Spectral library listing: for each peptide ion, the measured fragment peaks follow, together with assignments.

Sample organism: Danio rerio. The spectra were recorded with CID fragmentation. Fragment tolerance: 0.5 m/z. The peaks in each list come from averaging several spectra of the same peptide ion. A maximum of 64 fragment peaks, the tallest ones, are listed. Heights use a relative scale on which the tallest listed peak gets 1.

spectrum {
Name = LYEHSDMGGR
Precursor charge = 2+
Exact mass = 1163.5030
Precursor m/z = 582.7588
#m/z	norm. int.	assignment
420.20	1.00	y4
573.80	0.74	precursor-H2O++
622.20	0.68	y6
759.20	0.67	y7
745.20	0.59	b6
435.60	0.56
249.00	0.43	a2
426.60	0.34
888.40	0.31	y8
526.20	0.31	y9++
380.00	0.28
760.20	0.26	y7 13C
535.20	0.25	y5
623.20	0.24	y6 13C
574.80	0.23
371.20	0.23
421.20	0.21	y4 13C
444.60	0.19
565.20	0.18
543.20	0.18	b4
746.20	0.18	b6 13C
277.00	0.17	b2
889.20	0.16
870.40	0.15
380.60	0.14
761.20	0.14
575.80	0.13
289.00	0.13	y3
508.20	0.13
517.80	0.12
536.20	0.12	y5 13C
630.20	0.12	b5
566.80	0.12
727.20	0.12	b6-H2O
451.00	0.11
544.20	0.11
266.80	0.11
545.20	0.11
527.20	0.11
624.20	0.11
372.20	0.10
564.20	0.10
566.20	0.10
221.00	0.10
422.20	0.10
876.20	0.10	b7
568.00	0.10
517.20	0.10
250.00	0.10
552.80	0.09
728.40	0.09
433.00	0.09
516.20	0.09
388.00	0.09	b3-H2O
537.20	0.09
871.40	0.09
515.20	0.09	a4
458.20	0.09
605.20	0.08
632.20	0.08
531.20	0.08
556.20	0.08
428.20	0.08
890.20	0.08
}
ID confidence: 99%

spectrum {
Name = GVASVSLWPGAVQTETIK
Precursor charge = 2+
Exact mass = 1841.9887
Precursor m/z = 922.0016
#m/z	norm. int.	assignment
1043.60	1.00	y10
1044.60	0.60	y10 13C
1230.80	0.34
1229.60	0.26	y11
782.40	0.25	b8-H2O
765.60	0.20
1045.60	0.19
596.40	0.16	b7-H2O
897.20	0.15
913.00	0.15	precursor-H2O++
711.40	0.13
783.60	0.13	b8-H2O 13C
800.40	0.12	b8
712.40	0.11
764.40	0.11
801.40	0.10
818.40	0.10	y7
1046.60	0.10
906.40	0.09
1231.80	0.09
555.20	0.09
525.40	0.09
911.40	0.08
665.40	0.08
591.40	0.08	y5
889.60	0.08	y8
915.00	0.08
710.80	0.07
614.40	0.07	b7
1344.00	0.07
911.80	0.07
946.60	0.07	y9
701.20	0.06
1107.40	0.06
904.40	0.06
479.20	0.06
578.40	0.06
1432.00	0.05
1431.00	0.05
875.40	0.05
818.00	0.05
694.40	0.05
1253.80	0.05
719.60	0.05
947.60	0.05	y9 13C
412.40	0.05
765.00	0.05	y14++
1342.80	0.05	y12
766.20	0.05
323.20	0.04
820.00	0.04
613.40	0.04
666.00	0.04
784.60	0.04
579.40	0.04
615.40	0.04
461.80	0.04
649.20	0.04
612.40	0.04
766.60	0.04
727.40	0.04
768.80	0.04
1214.00	0.04
910.80	0.04
}
ID confidence: 99%

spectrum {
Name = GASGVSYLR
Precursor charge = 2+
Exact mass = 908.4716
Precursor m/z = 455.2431
#m/z	norm. int.	assignment
446.40	1.00	precursor-H2O++
446.80	0.47
538.40	0.39	y4
447.20	0.17
447.60	0.17
539.40	0.15	y4 13C
354.20	0.13	b5-H2O
372.20	0.13	b5
448.00	0.13
391.20	0.13	y7++
451.40	0.11	y3
382.20	0.10	y7-H2O++
391.80	0.07
285.20	0.06
637.40	0.05	y5
382.80	0.05
694.40	0.05	y6
781.60	0.05
449.20	0.04
437.20	0.03
255.00	0.03
344.20	0.03	a5
450.20	0.03
441.40	0.03
288.20	0.03	y2
540.40	0.03
437.80	0.02
622.20	0.02	b7
365.20	0.02
355.20	0.02
373.20	0.02	b5 13C
782.60	0.02
440.80	0.02
442.40	0.02
444.60	0.02
326.20	0.02
438.80	0.02
735.60	0.02
448.80	0.02
251.00	0.02
283.20	0.02
432.80	0.02
427.20	0.02
435.20	0.02
438.20	0.02
432.00	0.02
392.60	0.02
673.00	0.02
393.40	0.02
216.00	0.01
695.40	0.01	y6 13C
426.20	0.01
638.40	0.01	y5 13C
506.00	0.01
392.20	0.01
579.80	0.01
424.80	0.01
607.20	0.01
459.00	0.01
423.40	0.01
452.20	0.01	y3 13C
416.60	0.01
226.00	0.01
461.00	0.01
}
ID confidence: 99%

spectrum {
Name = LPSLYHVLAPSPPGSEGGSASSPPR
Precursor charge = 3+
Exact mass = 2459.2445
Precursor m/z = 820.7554
#m/z	norm. int.	assignment
641.80	1.00	y14++
642.20	0.37
994.60	0.34	b9
733.80	0.34	y16++
642.80	0.24
995.60	0.21	b9 13C
734.40	0.17
632.80	0.15	y14-H2O++
813.20	0.15
769.20	0.14	y17++
815.40	0.13	y9
629.80	0.13
725.40	0.12
811.00	0.12
760.80	0.12
871.80	0.12
923.60	0.12	b8
1005.00	0.12
1178.60	0.11	b11
811.40	0.11
959.80	0.11	b20++
1185.40	0.11	y13
812.20	0.11
808.60	0.10
816.40	0.10
924.40	0.10
734.80	0.10
1038.00	0.09
787.40	0.09
809.40	0.09
915.00	0.08	b19-H2O++
1036.80	0.08
759.20	0.08	b15++
770.40	0.08
996.60	0.08
643.40	0.08
950.40	0.08
932.60	0.08
769.80	0.08
814.60	0.08
1047.00	0.08
939.40	0.08
715.60	0.07	b14++
1037.40	0.07
369.40	0.07	y3
771.00	0.07
881.40	0.07
853.40	0.07
633.80	0.07
744.20	0.06
614.40	0.06	y6
732.40	0.06
771.40	0.06
543.20	0.06	y5
793.60	0.06
1047.40	0.06
1004.00	0.06
1032.80	0.06
802.00	0.05
651.40	0.05
809.00	0.05
758.40	0.05	y8
685.40	0.05	y15++
977.60	0.05
}
ID confidence: 99%